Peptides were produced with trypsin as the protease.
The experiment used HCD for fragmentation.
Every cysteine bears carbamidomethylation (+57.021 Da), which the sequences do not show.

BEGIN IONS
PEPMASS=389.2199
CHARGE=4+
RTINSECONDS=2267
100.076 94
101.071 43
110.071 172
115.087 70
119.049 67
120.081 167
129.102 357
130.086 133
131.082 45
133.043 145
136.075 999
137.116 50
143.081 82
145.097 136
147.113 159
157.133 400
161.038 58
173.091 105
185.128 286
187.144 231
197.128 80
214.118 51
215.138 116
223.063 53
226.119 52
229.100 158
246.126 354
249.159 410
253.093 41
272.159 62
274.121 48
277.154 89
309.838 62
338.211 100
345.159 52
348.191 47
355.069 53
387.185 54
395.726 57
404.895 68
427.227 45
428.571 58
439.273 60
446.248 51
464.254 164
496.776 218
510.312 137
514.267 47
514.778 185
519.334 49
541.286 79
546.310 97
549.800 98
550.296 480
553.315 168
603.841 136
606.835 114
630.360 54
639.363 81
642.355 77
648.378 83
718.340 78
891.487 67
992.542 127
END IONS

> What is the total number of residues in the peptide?
Peptide length = 13 residues.

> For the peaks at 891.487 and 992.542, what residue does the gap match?
Peak-to-peak difference 101.055; matches threonine (T), residue mass 101.048.

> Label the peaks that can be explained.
{"129.102": "y1-H2O", "130.086": "y1-NH3", "136.075": "Y immonium", "147.113": "y1", "249.159": "a2", "277.154": "b2", "348.191": "b3", "446.248": "y7^2", "496.776": "y8^2", "519.334": "y4", "553.315": "y9^2", "603.841": "y10^2", "630.360": "y5-H2O", "639.363": "y11^2", "648.378": "y5", "891.487": "y7", "992.542": "y8"}

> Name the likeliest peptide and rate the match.
YIATITDKEMLKK
Conf.: high, 99%
Also possible: none

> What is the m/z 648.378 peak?
The m/z 648.378 peak is y5, meaning the last 5 residues (EMLKK), charge 1+.

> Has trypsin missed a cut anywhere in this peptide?
2: after K8 and K12.

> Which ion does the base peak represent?
You are looking at Y immonium at m/z 136.075, which corresponds to the immonium ion of tyrosine.